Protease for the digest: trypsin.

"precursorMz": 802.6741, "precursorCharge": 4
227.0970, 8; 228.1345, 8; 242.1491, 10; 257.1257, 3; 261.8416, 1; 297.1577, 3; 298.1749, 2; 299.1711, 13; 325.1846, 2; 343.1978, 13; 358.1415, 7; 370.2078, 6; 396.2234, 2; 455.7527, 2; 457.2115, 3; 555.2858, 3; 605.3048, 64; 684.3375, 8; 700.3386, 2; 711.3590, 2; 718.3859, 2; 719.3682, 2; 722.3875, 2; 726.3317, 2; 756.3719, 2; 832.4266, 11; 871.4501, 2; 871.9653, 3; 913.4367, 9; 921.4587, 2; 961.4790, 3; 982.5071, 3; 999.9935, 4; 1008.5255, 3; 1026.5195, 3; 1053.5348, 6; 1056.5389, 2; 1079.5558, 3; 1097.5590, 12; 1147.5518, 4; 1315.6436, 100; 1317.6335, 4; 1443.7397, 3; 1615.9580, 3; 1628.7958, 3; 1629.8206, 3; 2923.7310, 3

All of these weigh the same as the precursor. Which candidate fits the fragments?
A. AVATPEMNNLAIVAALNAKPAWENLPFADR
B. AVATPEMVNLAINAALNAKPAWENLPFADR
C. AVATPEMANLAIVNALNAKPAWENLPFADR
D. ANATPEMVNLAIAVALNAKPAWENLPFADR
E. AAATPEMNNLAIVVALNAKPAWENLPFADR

Choice B (AVATPEMVNLAINAALNAKPAWENLPFADR). Matches among the b and y ions: 12 for A, 15 for B, 12 for C, 10 for D and 9 for E.

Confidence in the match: very high
Assigned peaks: 228.1345 internal NL, 242.1491 b(3), 257.1257 internal NAA, 299.1711 internal NLA, 325.1846 b(4)-H2O, 343.1978 b(4), 358.1415 internal PEM, 370.2078 internal AINA, 457.2115 internal PEMV, 605.3048 y(5), 684.3375 internal PEMVNL, 700.3386 b(7), 718.3859 y(6), 832.4266 y(7), 871.4501 y(15)^2, 913.4367 b(9), 961.4790 y(8), 1008.5255 b(10)-H2O, 1026.5195 b(10), 1079.5558 b(11)-H2O, 1097.5590 b(11), 1147.5518 y(9), 1315.6436 y(11), 1443.7397 y(12), 1628.7958 y(14)